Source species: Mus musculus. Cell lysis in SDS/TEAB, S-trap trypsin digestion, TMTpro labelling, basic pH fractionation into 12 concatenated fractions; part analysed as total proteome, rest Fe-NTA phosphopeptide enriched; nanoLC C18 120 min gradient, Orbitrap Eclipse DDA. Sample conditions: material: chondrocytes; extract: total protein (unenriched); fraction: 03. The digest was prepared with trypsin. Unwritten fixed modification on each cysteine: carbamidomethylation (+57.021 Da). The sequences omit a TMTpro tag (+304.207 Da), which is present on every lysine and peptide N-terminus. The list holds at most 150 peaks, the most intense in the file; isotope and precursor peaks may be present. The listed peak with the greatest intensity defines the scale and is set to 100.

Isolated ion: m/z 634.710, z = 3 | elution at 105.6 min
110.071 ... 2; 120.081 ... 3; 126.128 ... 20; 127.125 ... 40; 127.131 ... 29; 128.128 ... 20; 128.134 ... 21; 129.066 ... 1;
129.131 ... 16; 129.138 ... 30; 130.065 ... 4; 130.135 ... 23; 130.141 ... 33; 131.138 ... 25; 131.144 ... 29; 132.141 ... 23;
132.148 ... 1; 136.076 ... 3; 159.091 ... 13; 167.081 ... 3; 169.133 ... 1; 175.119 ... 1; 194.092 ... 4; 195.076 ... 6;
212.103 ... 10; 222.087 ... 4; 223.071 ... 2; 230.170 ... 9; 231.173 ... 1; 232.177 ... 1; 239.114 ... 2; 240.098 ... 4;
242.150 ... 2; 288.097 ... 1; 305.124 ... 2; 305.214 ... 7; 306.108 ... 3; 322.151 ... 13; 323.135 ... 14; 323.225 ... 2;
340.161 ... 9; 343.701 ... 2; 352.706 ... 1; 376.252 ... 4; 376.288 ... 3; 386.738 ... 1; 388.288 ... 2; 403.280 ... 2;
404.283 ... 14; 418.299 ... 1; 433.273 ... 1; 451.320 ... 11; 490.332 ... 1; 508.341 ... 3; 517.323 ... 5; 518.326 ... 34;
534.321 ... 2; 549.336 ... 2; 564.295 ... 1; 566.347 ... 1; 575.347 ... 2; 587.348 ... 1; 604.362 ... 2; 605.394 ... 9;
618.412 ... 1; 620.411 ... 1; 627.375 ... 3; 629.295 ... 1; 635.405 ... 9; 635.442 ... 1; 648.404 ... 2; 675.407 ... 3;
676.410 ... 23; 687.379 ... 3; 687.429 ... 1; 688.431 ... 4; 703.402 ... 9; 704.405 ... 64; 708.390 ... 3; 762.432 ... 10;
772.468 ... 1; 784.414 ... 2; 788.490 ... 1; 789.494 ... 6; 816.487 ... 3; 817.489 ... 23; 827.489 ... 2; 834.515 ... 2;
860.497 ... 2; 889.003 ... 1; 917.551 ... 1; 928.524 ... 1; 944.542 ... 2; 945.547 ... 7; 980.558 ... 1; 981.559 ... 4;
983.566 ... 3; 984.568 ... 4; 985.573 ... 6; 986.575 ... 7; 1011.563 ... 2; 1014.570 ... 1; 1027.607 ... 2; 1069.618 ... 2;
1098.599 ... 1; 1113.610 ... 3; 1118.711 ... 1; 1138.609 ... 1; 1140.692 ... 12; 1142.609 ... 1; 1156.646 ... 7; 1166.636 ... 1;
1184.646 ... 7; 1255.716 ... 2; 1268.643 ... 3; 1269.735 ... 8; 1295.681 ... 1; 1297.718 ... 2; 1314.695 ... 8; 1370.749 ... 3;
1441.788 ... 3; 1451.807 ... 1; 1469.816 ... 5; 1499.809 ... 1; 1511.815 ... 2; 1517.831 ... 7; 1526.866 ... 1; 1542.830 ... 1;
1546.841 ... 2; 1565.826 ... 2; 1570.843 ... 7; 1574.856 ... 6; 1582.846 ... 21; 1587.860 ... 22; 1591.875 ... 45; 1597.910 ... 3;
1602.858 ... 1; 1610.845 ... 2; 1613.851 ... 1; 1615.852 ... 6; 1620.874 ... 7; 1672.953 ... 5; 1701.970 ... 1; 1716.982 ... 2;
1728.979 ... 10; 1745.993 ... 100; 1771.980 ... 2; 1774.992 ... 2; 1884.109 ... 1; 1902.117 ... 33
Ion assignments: no ion series assigned
Proposed sequence: unknown
Precursor neutral mass: 1901.108 Da